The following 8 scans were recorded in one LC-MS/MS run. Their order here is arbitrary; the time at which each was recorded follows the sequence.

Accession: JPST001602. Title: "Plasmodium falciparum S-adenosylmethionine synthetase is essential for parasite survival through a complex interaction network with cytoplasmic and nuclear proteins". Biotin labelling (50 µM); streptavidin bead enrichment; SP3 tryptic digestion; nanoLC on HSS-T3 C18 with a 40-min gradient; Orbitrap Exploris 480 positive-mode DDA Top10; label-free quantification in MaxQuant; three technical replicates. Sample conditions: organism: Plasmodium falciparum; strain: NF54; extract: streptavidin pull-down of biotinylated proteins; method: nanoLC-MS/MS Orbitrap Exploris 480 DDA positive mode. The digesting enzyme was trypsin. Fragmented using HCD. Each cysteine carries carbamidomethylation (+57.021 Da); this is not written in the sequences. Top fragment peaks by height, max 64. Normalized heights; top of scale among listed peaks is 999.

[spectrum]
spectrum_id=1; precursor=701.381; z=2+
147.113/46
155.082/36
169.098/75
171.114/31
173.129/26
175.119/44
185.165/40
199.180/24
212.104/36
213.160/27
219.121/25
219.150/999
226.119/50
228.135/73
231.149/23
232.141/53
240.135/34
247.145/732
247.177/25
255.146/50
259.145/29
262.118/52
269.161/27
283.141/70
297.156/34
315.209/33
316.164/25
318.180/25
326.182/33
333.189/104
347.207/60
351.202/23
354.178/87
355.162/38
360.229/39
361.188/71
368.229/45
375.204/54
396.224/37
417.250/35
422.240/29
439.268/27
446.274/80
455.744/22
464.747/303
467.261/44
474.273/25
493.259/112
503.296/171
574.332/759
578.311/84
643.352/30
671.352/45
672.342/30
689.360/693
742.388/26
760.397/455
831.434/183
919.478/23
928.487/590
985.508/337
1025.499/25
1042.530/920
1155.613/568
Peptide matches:
* FVLGGPAADAGLTGR (0.99)
Annotated peaks: int. GP = 155.082, int. PA = 169.098, int. LG = 171.114, y1+ = 175.119, int. VL-CO = 185.165, int. GGP = 212.104, int. VL = 213.160, a2+ = 219.150, int. GPA = 226.119, int. LGG = 228.135, y2+ = 232.141, int. PAA = 240.135, b2+ = 247.145, int. GGPA = 283.141, int. GPAA = 297.156, y3-NH3+ = 316.164, y3+ = 333.189, int. PAAD = 355.162, b3+ = 360.229, b4+ = 417.250, y4+ = 446.274, y10-H2O++ = 455.744, y10++ = 464.747, b5+ = 474.273, y11++ = 493.259, y5+ = 503.296, y6+ = 574.332, y13++ = 578.311, y7-H2O+ = 671.352, y7+ = 689.360, y8-H2O+ = 742.388, y8+ = 760.397, y9+ = 831.434, y10+ = 928.487, y11+ = 985.508, y12-NH3+ = 1025.499, y12+ = 1042.530, y13+ = 1155.613
RT: 29.9 min

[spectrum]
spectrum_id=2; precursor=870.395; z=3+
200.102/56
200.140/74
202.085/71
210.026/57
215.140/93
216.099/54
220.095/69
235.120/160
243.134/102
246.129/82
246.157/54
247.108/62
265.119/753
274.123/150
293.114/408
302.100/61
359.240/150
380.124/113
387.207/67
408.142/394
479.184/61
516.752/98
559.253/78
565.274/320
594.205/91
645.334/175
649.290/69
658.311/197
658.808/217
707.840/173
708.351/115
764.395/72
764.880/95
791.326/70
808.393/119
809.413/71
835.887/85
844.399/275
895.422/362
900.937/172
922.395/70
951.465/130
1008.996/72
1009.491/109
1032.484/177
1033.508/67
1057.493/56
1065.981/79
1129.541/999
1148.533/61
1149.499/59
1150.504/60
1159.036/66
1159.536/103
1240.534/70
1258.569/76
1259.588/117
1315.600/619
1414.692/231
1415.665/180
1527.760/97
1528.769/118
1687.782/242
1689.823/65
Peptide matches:
* YEDADNTICLVGEPHSYGNDIAR (0.99)
Annotated peaks: int. TI = 215.140, int. NT = 216.099, int. PH = 235.120, int. IC-CO = 246.129, y2+ = 246.157, a2+ = 265.119, int. IC = 274.123, b2+ = 293.114, int. DAD = 302.100, y3+ = 359.240, int. ICL = 387.207, b3+ = 408.142, b4+ = 479.184, y9++ = 516.752, y10++ = 565.274, b5+ = 594.205, y6+ = 645.334, y12-H2O++ = 649.290, y12++ = 658.311, y12++ isotope = 658.808, y13++ = 707.840, y14++ = 764.395, y7+ = 808.393, y15-NH3++ = 835.887, y15++ = 844.399, y8+ = 895.422, y16++ = 900.937, b8+ = 922.395, y17++ = 951.465, y9+ = 1032.484, y19-NH3++ = 1057.493, y19++ = 1065.981, y10+ = 1129.541, y21-NH3++ = 1150.504, y21++ = 1159.036, y21++ isotope = 1159.536, y11+ = 1258.569, y12+ = 1315.600, y13+ = 1414.692, y14+ = 1527.760, y14+ isotope = 1528.769, y15+ = 1687.782
RT: 28.4 min

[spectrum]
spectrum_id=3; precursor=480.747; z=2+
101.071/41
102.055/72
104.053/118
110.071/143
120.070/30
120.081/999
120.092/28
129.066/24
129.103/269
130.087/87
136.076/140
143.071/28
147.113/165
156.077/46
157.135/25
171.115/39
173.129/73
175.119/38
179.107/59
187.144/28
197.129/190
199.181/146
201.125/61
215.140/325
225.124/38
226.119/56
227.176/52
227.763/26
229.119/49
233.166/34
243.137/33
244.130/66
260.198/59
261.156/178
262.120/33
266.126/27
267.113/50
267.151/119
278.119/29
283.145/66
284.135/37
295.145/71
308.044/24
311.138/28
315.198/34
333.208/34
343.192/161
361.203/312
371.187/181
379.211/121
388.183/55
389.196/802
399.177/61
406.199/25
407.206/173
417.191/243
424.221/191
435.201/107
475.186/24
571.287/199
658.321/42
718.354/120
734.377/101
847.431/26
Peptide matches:
* ELFFYNK (0.95)
Annotated peaks: a1+ = 102.055, imm. F = 120.081, y1-H2O+ = 129.103, y1-NH3+ = 130.087, imm. Y = 136.076, y1+ = 147.113, a2+ = 215.140, b2-H2O+ = 225.124, b2+ = 243.137, y2-NH3+ = 244.130, y2+ = 261.156, y3+ = 424.221, y4+ = 571.287, y5+ = 718.354
RT: 29.6 min

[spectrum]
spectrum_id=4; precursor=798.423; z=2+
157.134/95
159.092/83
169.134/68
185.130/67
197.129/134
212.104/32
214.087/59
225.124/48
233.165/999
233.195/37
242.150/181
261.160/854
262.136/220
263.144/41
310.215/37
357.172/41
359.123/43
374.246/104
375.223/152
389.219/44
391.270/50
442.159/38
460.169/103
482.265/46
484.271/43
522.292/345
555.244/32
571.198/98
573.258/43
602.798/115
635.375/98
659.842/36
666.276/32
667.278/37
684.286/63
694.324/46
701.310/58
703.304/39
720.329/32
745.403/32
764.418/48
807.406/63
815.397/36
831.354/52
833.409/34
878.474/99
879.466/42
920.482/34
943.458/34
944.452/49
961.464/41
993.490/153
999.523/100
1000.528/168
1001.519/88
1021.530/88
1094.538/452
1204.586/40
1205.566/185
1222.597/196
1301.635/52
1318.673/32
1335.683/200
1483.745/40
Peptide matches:
* IFLQTDNEIFIDK (0.99)
Annotated peaks: a2+ = 233.165, int. LQ = 242.150, b2+ = 261.160, int. DNE = 359.123, b3+ = 374.246, y3+ = 375.223, int. FLQ = 389.219, int. TDNE = 460.169, y4+ = 522.292, y10-H2O++ = 602.798, y5+ = 635.375, y6+ = 764.418, b7-NH3+ = 815.397, b8-H2O+ = 943.458, b8+ = 961.464, y8+ = 993.490, y9+ = 1094.538, b10-NH3+ = 1204.586, y10-NH3+ = 1205.566, y10+ = 1222.597, y11+ = 1335.683
RT: 35.0 min

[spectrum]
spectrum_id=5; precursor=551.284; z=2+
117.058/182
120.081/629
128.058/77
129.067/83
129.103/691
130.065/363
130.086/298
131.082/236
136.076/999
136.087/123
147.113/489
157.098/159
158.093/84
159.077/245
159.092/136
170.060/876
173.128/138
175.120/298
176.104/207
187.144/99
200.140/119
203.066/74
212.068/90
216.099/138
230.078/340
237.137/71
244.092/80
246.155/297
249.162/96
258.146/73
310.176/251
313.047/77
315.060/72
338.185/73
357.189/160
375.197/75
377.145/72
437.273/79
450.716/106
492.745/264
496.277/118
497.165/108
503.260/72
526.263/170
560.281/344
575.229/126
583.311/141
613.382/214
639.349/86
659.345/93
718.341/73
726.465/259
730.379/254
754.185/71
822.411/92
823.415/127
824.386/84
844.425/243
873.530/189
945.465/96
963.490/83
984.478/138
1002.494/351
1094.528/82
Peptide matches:
* VGTNFSSVYK (0.99)
Annotated peaks: imm. F = 120.081, a2+ = 129.103, y1-NH3+ = 130.086, int. GT-CO = 131.082, imm. Y = 136.076, y1+ = 147.113, b2+ = 157.098, int. GT = 159.077, int. TN = 216.099, b3+ = 258.146, y2+ = 310.176, y9-H2O++ = 492.745, y4+ = 496.277, y5+ = 583.311, y6+ = 730.379, y7+ = 844.425, y8+ = 945.465, y9-H2O+ = 984.478, y9+ = 1002.494
RT: 22.9 min

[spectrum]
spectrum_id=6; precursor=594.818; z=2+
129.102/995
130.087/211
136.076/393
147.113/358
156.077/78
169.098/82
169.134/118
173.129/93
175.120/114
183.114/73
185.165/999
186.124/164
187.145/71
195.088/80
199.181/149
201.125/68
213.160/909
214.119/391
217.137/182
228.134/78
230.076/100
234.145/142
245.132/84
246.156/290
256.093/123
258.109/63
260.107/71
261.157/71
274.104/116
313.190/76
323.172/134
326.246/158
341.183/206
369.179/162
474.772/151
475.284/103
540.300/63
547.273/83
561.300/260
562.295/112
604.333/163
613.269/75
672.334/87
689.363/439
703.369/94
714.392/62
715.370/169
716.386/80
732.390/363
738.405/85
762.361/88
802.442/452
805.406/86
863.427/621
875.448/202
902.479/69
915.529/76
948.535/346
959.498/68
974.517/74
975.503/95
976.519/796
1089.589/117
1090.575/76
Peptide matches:
* EGSIIQSLDAR (0.99)
Annotated peaks: y1+ = 175.120, y2+ = 246.156, b3-H2O+ = 256.093, b3+ = 274.104, b4-H2O+ = 369.179, y5+ = 561.300, y6-NH3+ = 672.334, y6+ = 689.363, b7+ = 715.370, y7+ = 802.442, y8+ = 915.529
Probably mixed in: VLLMQEQLSK (2+), giving y1+ = 147.113, b2+ = 213.160, y2+ = 234.145, b3+ = 326.246, y5+ = 604.333, b6+ = 714.392, y6+ = 732.390, y7+ = 863.427, y8+ = 976.519
RT: 28.0 min

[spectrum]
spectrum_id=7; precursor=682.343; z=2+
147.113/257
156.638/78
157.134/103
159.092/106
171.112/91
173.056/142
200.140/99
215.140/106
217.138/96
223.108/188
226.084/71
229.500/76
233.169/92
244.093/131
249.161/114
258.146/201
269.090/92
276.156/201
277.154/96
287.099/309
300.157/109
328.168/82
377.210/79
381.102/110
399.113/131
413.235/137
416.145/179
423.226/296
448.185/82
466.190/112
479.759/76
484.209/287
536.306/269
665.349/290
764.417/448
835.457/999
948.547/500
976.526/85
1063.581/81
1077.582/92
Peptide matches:
* DGNELAVELFEK (0.99)
Annotated peaks: y1+ = 147.113, int. AV = 171.112, b2+ = 173.056, int. NE-H2O = 226.084, int. NE = 244.093, y2-H2O+ = 258.146, b3-H2O+ = 269.090, y2+ = 276.156, b3+ = 287.099, int. AVE = 300.157, b4-NH3+ = 399.113, b4+ = 416.145, y3+ = 423.226, y4+ = 536.306, y5+ = 665.349, y6+ = 764.417, y7+ = 835.457, y8+ = 948.547, y9+ = 1077.582
RT: 35.0 min

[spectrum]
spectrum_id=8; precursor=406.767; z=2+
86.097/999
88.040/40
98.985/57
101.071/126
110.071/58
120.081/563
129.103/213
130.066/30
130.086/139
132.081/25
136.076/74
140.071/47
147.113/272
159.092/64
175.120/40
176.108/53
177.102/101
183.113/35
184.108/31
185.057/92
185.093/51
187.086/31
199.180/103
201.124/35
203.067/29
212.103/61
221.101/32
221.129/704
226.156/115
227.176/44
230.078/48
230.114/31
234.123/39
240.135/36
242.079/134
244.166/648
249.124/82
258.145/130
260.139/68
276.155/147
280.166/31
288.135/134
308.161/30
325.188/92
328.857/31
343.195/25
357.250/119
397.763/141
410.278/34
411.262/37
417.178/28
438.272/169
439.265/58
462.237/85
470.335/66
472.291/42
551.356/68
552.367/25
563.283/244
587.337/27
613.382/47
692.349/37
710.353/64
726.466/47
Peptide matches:
* QTIIIPK (0.99)
Annotated peaks: imm. L/I = 86.097, a1+ = 101.071, y1-H2O+ = 129.103, y1-NH3+ = 130.086, y1+ = 147.113, int. II-CO = 199.180, b2-H2O+ = 212.103, y2-H2O+ = 226.156, int. II = 227.176, b2+ = 230.114, y2+ = 244.166, b3-H2O+ = 325.188, b3+ = 343.195, y3+ = 357.250, p-H2O++ = 397.763, b4-H2O+ = 438.272, y4+ = 470.335, b5-H2O+ = 551.356
RT: 24.5 min